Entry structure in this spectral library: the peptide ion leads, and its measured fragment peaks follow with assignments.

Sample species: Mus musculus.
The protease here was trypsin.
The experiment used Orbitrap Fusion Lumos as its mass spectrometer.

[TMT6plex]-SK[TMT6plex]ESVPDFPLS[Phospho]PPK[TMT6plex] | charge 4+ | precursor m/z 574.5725
120.081 = 11 "immonium F"
139.087 = 6
167.081 = 5
178.324 = 4
213.087 = 4 "PD internal"
230.170 = 14 "intact tag"
237.168 = 3 "y2++"
280.166 = 4
285.694 = 8 "y3++"
320.205 = 16 "y4-H3PO4++"
349.223 = 3
376.276 = 19 "y1"
402.255 = 3 "b3++"
425.273 = 3 "y6-H3PO4++"
445.771 = 6 "b4++"
473.328 = 41 "y2"
474.799 = 3
481.308 = 8
491.303 = 4
495.305 = 21 "b5++"
503.266 = 3
546.308 = 5
550.076 = 5 "precursor-H3PO4++++"
550.327 = 3 "precursor-H3PO4++++ M+1"
566.327 = 7
570.381 = 7 "y3"
600.844 = 9
601.345 = 100 "b7++"
614.840 = 5
636.373 = 6
639.403 = 7 "y4-H3PO4"
643.434 = 3
660.882 = 9
667.398 = 5
674.879 = 38 "b8++"
710.391 = 3
752.487 = 10 "y5-H3PO4"
814.457 = 2 "b11-H3PO4++"
849.539 = 3 "y6-H3PO4"
989.602 = 4 "b5"
Probability: 99%

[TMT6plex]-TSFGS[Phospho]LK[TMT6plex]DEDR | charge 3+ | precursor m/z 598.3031
120.081 = 2 "immonium F"
149.045 = 2
175.119 = 12 "y1"
230.170 = 9 "intact tag"
248.180 = 2
273.119 = 1 "y2-NH3"
290.146 = 7 "y2"
317.202 = 2
331.218 = 2 "b1"
361.192 = 1
376.276 = 3
388.729 = 2
418.250 = 2 "b2"
419.189 = 7 "y3"
477.001 = 4
500.303 = 2
502.782 = 3 "y6++"
551.302 = 2
556.310 = 2
559.639 = 6
565.311 = 4
565.642 = 100 "precursor-H3PO4+++"
571.645 = 15
581.355 = 3 "b7-H3PO4++"
593.000 = 6
638.869 = 11 "b8-H3PO4++"
647.874 = 2
682.853 = 3 "y10-H3PO4++"
691.360 = 3 "b5-H3PO4"
703.390 = 7 "b9-H3PO4++"
733.378 = 3
760.389 = 2
760.902 = 12 "b10-H3PO4++"
761.890 = 2
768.897 = 7
769.397 = 19
778.411 = 1
778.909 = 2
818.464 = 1
835.523 = 2
Probability: 99%

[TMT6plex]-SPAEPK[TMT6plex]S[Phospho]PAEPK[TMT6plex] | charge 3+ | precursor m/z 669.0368
110.071 = 3
173.149 = 2
175.119 = 3
176.159 = 3
230.170 = 23 "intact tag"
247.196 = 3
248.181 = 7
289.207 = 3 "a1"
317.202 = 13 "b1"
376.276 = 6 "y1"
473.328 = 25 "y2"
485.292 = 3 "b3"
534.826 = 5 "b6++"
569.337 = 35 "b7-H3PO4++"
578.342 = 6
602.371 = 3 "y3"
614.335 = 14 "b4"
619.885 = 14
630.374 = 8
636.042 = 3
636.378 = 100 "precursor-H3PO4+++"
642.381 = 39
647.399 = 11 "y8-H3PO4++"
647.698 = 2
653.382 = 2 "b9-H3PO4++"
656.405 = 4
663.036 = 19 "precursor-H2O+++"
696.388 = 3 "y8++"
717.903 = 7 "b10-H3PO4++"
726.908 = 3
770.460 = 19 "y5"
795.966 = 11 "y11-H3PO4++"
804.972 = 2
821.471 = 5
839.482 = 7 "y6-H3PO4"
866.493 = 2
875.000 = 10
875.501 = 15
884.005 = 3
915.487 = 3
Probability: 99%

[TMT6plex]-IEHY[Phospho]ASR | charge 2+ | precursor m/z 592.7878
175.119 = 30 "y1"
178.325 = 14
230.170 = 43 "intact tag"
305.181 = 12
315.259 = 11 "a1"
343.254 = 15 "b1"
376.276 = 10
426.696 = 22 "b4++"
456.795 = 8
462.215 = 11 "b5++"
463.308 = 11
465.800 = 100
472.297 = 23 "b2"
498.811 = 11
499.303 = 14
502.705 = 14
512.311 = 11
516.811 = 17
525.816 = 23
526.309 = 24
543.798 = 32 "precursor-H3PO4++"
543.836 = 29
552.803 = 97
560.811 = 15
562.770 = 9
583.781 = 45 "precursor-H2O++"
609.355 = 18 "b3"
642.356 = 8
697.252 = 9
713.276 = 22 "y5"
824.308 = 21 "y6-H2O"
842.319 = 9 "y6"
923.422 = 8 "b5"
955.404 = 11
1009.416 = 9
1012.425 = 9
1026.439 = 17
1027.439 = 30
1029.449 = 21
1030.447 = 28
Probability: 99%

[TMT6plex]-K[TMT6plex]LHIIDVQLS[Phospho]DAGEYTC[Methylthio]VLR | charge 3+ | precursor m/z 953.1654
175.118 = 9 "y1"
230.170 = 9 "intact tag"
294.217 = 4 "b1++"
336.762 = 5
350.759 = 7 "b2++"
405.291 = 24
418.787 = 4
419.289 = 73 "b3++"
461.833 = 15
475.831 = 36 "b4++"
518.375 = 4
532.373 = 19 "b5++"
587.427 = 9 "b1"
589.385 = 5
589.886 = 100 "b6++"
625.423 = 6
639.420 = 19 "b7++"
647.933 = 6
689.452 = 5
700.512 = 6 "b2"
703.450 = 18 "b8++"
800.379 = 10 "y6"
837.570 = 9 "b3"
852.016 = 6 "b11-H3PO4++"
852.516 = 6 "b11-H3PO4++ M+1"
858.843 = 5
914.833 = 4
920.504 = 5 "precursor-H3PO4+++"
920.838 = 34
926.842 = 4
950.654 = 4 "b4"
986.442 = 12 "y8"
1023.648 = 5
1057.479 = 24 "y9"
1172.505 = 5 "y10"
1178.765 = 7 "b6"
1241.527 = 8 "y11-H3PO4"
1354.611 = 11 "y12-H3PO4"
1465.650 = 5
1581.736 = 5 "y14-H3PO4"
Probability: 99%

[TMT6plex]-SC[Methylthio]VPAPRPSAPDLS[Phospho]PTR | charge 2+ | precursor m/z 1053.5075
175.119 = 4 "y1"
178.324 = 6
230.170 = 3 "intact tag"
317.202 = 2 "b1"
373.219 = 8 "y3"
466.199 = 6 "b2"
537.272 = 5 "a3"
555.325 = 25 "y5-H3PO4"
565.267 = 8 "b3"
573.335 = 2
638.343 = 1 "y12-H3PO4++"
722.389 = 2 "y14-H3PO4++"
727.360 = 4 "b12++"
733.357 = 3 "b5"
767.404 = 1 "y7-H3PO4"
818.412 = 2 "b14-H3PO4++"
889.453 = 1
926.467 = 2
964.531 = 2
969.485 = 1 "b7-NH3"
974.502 = 5
982.508 = 2
983.507 = 6
986.510 = 3 "b7"
987.000 = 2
989.514 = 2
995.513 = 8
996.005 = 19
1004.518 = 100 "precursor-H3PO4++"
1013.523 = 13
1022.526 = 3 "y10-H3PO4"
1213.639 = 1
1355.714 = 1
1381.727 = 2
1383.733 = 1
1401.748 = 1
1426.743 = 3
1435.697 = 1 "b12-H2O"
1453.711 = 14 "b12"
1635.818 = 3 "b14-H3PO4"
Probability: 99%